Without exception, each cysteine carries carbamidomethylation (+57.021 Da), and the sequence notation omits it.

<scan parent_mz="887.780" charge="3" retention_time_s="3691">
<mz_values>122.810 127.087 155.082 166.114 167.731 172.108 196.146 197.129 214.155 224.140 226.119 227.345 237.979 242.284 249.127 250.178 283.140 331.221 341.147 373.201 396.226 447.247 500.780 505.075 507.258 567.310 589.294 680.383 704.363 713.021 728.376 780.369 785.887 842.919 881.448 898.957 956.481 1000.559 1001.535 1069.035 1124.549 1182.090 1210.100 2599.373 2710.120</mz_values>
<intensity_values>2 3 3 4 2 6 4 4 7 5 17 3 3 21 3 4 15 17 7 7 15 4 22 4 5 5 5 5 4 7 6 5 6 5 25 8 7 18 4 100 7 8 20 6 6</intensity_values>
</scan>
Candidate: QLGPQPQDIIYYEDGVVPTTDRR with an M+1 precursor (prob. 0.50) / QLGPQ(deam)PQDIIYYEDGVVPTTDRR (prob. 0.35)
The 1 Da shift has two readings: isotope or deamidation.
Protein's organism: Homo sapiens
Annotated peaks (best match): 127.087 (int(GP-CO)), 155.082 (int(GP)), 166.114 (y2^2), 197.129 (int(VP)), 214.155 (a2), 224.140 (b2-H2O), 226.119 (int(PQ)), 283.140 (int(GPQ)), 331.221 (y2), 341.147 (int(PQD)), 373.201 (y6^2), 396.226 (b4), 500.780 (y9^2), 507.258 (b5-NH3), 728.376 (y6-NH3), 785.887 (y13^2), 881.448 (precursor-H2O^3), 898.957 (y15^2), 956.481 (y16^2), 1000.559 (y9), 1069.035 (y18^2), 1124.549 (y19-NH3^2), 1210.100 (y21^2)

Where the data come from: This one is from Homo sapiens. Proteins were digested with trypsin. The experiment used HCD for fragmentation.